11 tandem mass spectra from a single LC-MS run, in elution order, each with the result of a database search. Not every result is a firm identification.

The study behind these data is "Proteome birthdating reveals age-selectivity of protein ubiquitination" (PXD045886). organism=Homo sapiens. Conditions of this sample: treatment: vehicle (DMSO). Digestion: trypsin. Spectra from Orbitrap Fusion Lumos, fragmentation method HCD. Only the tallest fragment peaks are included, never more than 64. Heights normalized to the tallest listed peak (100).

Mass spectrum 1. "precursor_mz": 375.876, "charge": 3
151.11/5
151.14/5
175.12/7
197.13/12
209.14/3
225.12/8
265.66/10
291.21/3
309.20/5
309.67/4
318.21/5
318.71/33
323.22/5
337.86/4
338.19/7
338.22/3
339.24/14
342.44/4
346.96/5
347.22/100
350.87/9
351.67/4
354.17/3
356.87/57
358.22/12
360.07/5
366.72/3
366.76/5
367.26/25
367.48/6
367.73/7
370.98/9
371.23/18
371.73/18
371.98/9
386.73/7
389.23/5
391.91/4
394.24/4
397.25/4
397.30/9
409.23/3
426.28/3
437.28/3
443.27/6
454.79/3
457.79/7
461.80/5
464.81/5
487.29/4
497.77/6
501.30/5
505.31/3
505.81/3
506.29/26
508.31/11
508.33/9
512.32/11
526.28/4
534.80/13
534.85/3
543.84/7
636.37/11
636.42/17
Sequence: [Gln->pyro-Glu]-QELK[GG]QRAR, probability 0.35
Observed mass: 1124.606 Da
Ion assignments: 265.66 -> y4^2, 386.73 -> y5^2, 175.12 -> y1, 443.27 -> y6^2, 354.17 -> b3

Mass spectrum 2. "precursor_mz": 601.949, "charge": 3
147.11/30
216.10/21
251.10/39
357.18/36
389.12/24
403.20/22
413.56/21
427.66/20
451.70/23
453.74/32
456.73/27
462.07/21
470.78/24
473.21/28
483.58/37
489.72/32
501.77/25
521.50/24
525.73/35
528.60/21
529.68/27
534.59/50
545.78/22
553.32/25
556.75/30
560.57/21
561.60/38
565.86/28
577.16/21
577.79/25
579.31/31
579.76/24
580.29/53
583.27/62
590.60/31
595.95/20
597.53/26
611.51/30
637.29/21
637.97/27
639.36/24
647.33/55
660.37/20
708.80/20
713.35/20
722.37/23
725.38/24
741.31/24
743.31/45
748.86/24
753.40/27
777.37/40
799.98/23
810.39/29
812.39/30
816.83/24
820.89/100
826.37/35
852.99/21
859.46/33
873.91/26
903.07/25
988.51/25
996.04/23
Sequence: YSEKEDK[GG]YEEEIK, probability 0.85 / YSEK[GG]EDKYEEEIK, probability 0.10
These differ only in where the modification sits.
Modifications: a diglycine remnant of ubiquitin on K7; Calculated mass: 1802.8210 Da; Backbone bonds with an ion: 6 of 12; Protein's organism: Homo sapiens; Observed mass: 1802.825 Da; Stretches of unproven order: E3-E5, D6-K7, E9-I12
Ion assignments under the best match: 820.89 -> y12^2, 647.33 -> y5, 777.37 -> y11^2, 251.10 -> b2, 147.11 -> y1, 810.39 -> y6, 637.29 -> b5, 595.95 -> precursor-H2O^3

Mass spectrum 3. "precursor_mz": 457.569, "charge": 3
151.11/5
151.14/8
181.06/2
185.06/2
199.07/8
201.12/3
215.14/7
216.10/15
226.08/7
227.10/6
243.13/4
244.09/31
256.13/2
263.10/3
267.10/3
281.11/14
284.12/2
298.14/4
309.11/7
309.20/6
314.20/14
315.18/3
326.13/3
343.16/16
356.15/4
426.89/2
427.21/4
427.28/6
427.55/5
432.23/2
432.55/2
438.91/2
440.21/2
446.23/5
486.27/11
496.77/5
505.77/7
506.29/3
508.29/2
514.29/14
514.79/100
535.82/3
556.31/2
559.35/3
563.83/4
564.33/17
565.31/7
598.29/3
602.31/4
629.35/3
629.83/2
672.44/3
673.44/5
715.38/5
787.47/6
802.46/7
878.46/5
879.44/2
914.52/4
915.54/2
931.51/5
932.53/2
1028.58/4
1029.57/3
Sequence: none found
Observed mass: 1369.685 Da

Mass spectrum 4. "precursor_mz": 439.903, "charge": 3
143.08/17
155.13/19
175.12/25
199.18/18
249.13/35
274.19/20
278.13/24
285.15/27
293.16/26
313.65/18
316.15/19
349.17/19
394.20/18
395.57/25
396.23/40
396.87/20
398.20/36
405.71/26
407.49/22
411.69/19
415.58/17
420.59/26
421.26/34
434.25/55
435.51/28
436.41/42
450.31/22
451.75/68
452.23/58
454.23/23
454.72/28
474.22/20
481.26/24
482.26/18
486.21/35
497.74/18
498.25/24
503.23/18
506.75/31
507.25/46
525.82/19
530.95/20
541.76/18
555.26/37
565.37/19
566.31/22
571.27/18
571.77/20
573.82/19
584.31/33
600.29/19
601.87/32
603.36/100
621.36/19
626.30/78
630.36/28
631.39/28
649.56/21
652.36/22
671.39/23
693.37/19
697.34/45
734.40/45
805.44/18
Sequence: QSSLPAMSK[GG]VR, probability 0.85
Modifications: a diglycine remnant of ubiquitin on K9; Calculated mass: 1316.6871 Da; Backbone bonds with an ion: 6 of 10; Protein's organism: Homo sapiens; Observed mass: 1316.687 Da; Stretches of unproven order: Q1-L4, S8-K9
Ion assignments: 603.36 -> y4, 451.75 -> y7^2, 697.34 -> b7-H2O, 734.40 -> y5, 398.20 -> b4-H2O, 584.31 -> b6, 175.12 -> y1, 274.19 -> y2, 805.44 -> y6

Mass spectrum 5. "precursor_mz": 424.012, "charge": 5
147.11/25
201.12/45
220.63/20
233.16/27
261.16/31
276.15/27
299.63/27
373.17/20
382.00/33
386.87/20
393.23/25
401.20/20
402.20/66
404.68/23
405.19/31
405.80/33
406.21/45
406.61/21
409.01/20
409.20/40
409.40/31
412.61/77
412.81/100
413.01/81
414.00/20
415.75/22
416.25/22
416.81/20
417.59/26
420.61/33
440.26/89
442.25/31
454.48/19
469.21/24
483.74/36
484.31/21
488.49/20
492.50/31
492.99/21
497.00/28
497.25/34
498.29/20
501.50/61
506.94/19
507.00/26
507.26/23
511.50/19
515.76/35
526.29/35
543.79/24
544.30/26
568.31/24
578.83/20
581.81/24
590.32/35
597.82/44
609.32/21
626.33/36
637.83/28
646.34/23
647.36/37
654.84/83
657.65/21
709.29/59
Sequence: AQHEDQVEQYK[GG]KELEK, probability 0.45 / AQHEDQVEQYKK[GG]ELEK, probability 0.35 / AQHEDQVEQYKKELEK[GG], probability 0.10
These differ only in where the modification sits.
Protein's organism: Homo sapiens; Observed mass: 2115.024 Da
Ion assignments under the best match: 654.84 -> y9^2, 709.29 -> b6, 526.29 -> y7^2, 590.32 -> y8^2, 420.61 -> precursor-NH3^5, 276.15 -> y2, 147.11 -> y1, 469.21 -> b8^2, 581.81 -> y8-NH3^2, 404.68 -> b7^2

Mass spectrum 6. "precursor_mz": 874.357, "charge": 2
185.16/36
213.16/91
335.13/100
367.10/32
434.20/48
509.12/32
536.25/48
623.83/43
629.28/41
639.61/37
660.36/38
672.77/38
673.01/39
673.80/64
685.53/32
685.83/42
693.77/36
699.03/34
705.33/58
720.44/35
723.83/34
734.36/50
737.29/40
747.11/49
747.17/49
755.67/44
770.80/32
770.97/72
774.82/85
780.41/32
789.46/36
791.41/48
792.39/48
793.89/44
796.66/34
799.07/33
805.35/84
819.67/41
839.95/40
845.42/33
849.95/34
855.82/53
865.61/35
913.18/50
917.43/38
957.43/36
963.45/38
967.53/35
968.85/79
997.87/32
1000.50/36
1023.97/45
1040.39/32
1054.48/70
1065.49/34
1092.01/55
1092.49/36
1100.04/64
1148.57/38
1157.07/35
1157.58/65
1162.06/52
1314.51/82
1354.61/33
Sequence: unidentified
Observed mass: 1746.699 Da

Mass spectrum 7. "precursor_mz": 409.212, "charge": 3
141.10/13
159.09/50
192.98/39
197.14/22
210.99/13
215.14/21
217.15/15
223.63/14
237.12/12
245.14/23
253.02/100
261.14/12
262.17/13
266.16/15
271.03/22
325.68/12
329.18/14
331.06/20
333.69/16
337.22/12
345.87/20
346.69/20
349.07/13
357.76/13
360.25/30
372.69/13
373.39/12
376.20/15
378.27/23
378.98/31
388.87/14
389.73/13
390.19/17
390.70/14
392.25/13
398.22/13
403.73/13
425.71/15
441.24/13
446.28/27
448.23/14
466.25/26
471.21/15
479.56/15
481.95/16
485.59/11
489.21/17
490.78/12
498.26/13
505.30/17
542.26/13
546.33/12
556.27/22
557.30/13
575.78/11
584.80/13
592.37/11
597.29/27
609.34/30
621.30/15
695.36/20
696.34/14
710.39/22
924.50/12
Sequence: DK[GG]SATYIWK, probability 0.90
Modifications: a diglycine remnant of ubiquitin on K2; Calculated mass: 1224.6139 Da; Backbone bonds with an ion: 3 of 8; Protein's organism: Homo sapiens; Observed mass: 1224.614 Da; Stretches of unproven order: D1-A4, I7-K9
Ion assignments: 159.09 -> imm. W, 609.34 -> y4, 446.28 -> y3, 710.39 -> y5, 346.69 -> y5-H2O^2

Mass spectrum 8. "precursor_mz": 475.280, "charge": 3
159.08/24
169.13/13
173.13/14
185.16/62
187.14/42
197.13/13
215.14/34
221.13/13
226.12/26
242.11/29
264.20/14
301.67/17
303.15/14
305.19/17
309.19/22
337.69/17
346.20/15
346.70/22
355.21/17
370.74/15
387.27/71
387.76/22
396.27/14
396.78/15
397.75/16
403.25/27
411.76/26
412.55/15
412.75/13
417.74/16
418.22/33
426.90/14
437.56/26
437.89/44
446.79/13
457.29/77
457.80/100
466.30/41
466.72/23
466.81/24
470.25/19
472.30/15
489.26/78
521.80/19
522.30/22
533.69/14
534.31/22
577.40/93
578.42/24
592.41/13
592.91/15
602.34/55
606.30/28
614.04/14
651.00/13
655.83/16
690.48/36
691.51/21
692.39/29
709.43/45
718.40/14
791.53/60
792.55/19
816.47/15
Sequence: unassigned
Observed mass: 1422.818 Da

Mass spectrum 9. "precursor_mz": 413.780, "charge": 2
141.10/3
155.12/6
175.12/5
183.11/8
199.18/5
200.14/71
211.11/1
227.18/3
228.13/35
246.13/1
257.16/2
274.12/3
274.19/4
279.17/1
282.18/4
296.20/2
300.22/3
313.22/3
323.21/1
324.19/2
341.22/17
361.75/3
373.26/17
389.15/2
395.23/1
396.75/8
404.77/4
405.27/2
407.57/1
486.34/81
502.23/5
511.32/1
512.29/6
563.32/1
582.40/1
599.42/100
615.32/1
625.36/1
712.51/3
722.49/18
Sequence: NLILVVR, probability 0.90
Modifications: none; Calculated mass: 825.5436 Da; Backbone bonds with an ion: 6 of 6; Protein's organism: Homo sapiens; Observed mass: 825.545 Da; Stretches of unproven order: none
Ion assignments: 599.42 -> y5, 486.34 -> y4, 200.14 -> a2, 228.13 -> b2, 341.22 -> b3, 373.26 -> y3, 199.18 -> int. LI-CO, 175.12 -> y1, 274.19 -> y2, 404.77 -> precursor-H2O^2, 300.22 -> y5^2, 227.18 -> int. LI, 313.22 -> a3, 712.51 -> y6, 405.27 -> precursor-NH3^2, 324.19 -> b3-NH3, 257.16 -> y2-NH3, 323.21 -> b3-H2O, 211.11 -> b2-NH3, 582.40 -> y5-NH3

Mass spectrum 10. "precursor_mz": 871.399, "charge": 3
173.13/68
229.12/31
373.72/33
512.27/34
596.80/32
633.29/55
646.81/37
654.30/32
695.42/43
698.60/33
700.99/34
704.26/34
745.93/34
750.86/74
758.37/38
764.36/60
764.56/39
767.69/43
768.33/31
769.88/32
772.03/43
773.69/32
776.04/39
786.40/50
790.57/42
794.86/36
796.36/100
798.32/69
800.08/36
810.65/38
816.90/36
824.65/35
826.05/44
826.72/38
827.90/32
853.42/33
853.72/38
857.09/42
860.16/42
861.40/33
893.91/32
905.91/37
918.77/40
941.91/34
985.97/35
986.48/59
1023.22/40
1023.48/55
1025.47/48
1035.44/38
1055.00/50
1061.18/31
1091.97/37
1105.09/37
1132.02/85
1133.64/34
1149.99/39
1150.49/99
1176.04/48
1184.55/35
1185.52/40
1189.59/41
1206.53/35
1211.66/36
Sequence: SLLTEADAGHTEFTDEVYQNESR, probability 0.75
Observed mass: 2611.175 Da
Ion assignments: 796.36 -> y6, 1150.49 -> y20^2 M+1, 173.13 -> a2, 633.29 -> y5, 1149.99 -> y20^2, 794.86 -> b15^2, 1206.53 -> y21^2, 941.91 -> y16^2

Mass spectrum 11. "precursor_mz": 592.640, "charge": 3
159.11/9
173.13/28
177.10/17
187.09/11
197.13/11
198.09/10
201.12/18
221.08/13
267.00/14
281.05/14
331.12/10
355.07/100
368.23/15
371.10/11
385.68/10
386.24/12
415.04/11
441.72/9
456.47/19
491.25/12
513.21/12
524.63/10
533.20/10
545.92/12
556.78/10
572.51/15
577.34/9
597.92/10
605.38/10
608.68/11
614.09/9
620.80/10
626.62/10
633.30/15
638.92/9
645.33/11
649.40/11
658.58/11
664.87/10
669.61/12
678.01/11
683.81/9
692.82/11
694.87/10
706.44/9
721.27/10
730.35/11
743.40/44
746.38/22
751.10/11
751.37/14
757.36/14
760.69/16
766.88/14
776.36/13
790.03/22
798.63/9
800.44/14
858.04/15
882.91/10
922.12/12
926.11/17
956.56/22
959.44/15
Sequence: no reliable match
Observed mass: 1774.898 Da